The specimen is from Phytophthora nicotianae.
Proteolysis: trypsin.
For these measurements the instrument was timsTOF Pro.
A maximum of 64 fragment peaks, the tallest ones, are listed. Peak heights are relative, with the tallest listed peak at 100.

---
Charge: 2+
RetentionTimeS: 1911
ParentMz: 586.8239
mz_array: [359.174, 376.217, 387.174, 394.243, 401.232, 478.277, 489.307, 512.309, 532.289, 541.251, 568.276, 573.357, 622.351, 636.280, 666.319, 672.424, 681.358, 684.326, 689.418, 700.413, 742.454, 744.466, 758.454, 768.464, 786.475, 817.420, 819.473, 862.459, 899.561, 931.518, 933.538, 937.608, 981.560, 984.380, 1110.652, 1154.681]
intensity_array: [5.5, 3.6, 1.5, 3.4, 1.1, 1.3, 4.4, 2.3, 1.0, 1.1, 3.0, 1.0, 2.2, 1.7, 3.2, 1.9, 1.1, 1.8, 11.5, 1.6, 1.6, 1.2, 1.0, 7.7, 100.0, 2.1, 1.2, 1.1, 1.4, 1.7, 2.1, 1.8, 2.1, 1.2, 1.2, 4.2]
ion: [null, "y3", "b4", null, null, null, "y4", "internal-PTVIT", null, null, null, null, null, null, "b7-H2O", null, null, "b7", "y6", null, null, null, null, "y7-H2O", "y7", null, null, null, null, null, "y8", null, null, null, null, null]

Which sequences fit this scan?
(-17.03)-QAGFPTVITQK 99%